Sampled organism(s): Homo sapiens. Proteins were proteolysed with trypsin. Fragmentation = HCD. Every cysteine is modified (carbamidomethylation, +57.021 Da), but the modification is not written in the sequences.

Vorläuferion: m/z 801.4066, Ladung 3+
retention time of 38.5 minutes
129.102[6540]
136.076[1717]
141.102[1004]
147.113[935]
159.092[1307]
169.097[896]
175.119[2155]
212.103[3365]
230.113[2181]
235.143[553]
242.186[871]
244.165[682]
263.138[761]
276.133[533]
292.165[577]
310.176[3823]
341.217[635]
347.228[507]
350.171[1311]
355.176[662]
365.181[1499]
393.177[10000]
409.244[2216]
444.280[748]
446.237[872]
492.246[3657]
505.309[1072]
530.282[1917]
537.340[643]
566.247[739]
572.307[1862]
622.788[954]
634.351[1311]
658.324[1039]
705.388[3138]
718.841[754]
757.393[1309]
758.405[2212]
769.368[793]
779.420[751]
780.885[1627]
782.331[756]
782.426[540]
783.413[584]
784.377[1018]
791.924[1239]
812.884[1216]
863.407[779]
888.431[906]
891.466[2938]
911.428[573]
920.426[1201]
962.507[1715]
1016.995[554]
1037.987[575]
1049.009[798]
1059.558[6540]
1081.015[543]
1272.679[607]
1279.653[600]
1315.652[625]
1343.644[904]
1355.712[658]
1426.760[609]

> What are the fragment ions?
immonium W 159.092; y1 175.119; b2 242.186; internal PAW 355.176; y7^2 446.237; b8^2 492.246; y4 505.309; y9^2 530.282; b11^2 622.788; y5 634.351; y6 705.388; b6-18 757.393; y7 891.466; y8 962.507; y19-64^2 1049.009; y9 1059.558; y19^2 1081.015; y12 1272.679; a12 1315.652; b12 1343.644; y13-64 1355.712

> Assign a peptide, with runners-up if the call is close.
LKEEFQHAM[Oxidation]GGVPAWAETTKR
Certainty: 99%

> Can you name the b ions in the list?
b2, b8, b11 and b12.

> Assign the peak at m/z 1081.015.
The peak at m/z 1081.015 is y19^2: the last 19 residues (EEFQHAMGGVPAWAETTKR), charge 2+.

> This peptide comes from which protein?
U3 small nucleolar RNA-associated protein 18 homolog (UTP18, Q9Y5J1), residues 182 to 202.